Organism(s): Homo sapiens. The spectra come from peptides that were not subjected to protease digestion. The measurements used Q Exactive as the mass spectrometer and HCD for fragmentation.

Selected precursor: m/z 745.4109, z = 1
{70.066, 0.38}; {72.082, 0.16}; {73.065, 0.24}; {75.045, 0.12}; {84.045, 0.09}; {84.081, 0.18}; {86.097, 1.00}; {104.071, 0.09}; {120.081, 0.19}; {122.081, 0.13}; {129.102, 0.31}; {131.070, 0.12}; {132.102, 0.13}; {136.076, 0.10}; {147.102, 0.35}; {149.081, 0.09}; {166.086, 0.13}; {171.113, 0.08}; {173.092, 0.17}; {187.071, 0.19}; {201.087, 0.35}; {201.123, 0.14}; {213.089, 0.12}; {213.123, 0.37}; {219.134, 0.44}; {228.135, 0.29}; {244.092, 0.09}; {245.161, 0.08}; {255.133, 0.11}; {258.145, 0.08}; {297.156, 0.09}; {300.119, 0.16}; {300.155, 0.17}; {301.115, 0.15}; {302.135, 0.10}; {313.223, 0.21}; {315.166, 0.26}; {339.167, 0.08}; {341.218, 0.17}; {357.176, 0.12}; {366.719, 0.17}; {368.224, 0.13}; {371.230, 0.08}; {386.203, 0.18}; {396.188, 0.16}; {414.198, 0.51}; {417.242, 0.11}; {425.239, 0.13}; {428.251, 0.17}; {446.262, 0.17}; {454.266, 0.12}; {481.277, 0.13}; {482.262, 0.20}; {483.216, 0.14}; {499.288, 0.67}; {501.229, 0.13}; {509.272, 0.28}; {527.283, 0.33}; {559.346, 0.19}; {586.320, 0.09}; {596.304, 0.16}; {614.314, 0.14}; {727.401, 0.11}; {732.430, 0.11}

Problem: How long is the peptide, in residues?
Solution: Residues: 8.

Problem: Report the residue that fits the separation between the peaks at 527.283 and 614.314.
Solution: A residue mass of 87.032, that of serine (S), matches the observed gap of 87.031.

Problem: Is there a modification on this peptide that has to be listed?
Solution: Modifications to report: none.

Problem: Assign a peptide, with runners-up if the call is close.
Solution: GEIGGLSL
Certainty: 98%

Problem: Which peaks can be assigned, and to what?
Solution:
- y1 +L, 132.10
- y2 +S, 219.13
- y5 +GGL, 446.26
- y6 +I, 559.35
- b2 +GE, 187.07
- b3 +I, 300.16
- b4 +G, 357.18
- b5 +G, 414.20
- b6 +L, 527.28
- b7 +S, 614.31
- y2-H2O, 201.12
- y4-H2O, 371.23
- y5-H2O, 428.25
- b4-H2O, 339.17
- b5-H2O, 396.19
- b6-H2O, 509.27
- b7-H2O, 596.30
- a5, 386.20
- a6, 499.29
- a7, 586.32
- precursor-H2O, 727.40
- internal-IGG, 228.14
- internal-GLS, 258.15
- internal-GGLS, 315.17
- internal-IGGL, 341.22
- immonium E-H2O, 84.05
- immonium L/I, 86.10

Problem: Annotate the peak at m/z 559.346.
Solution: At m/z 559.346 the ion is y6, which denotes the last 6 residues (IGGLSL), charge 1+.

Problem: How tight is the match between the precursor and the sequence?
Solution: m/z (calc) = 745.4090; error = +2.5 ppm.

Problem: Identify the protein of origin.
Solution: Scavenger receptor class F member 2 (SCARF2, Q96GP6), residues 643 to 650.

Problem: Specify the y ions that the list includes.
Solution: y1, y2, y5 and y6.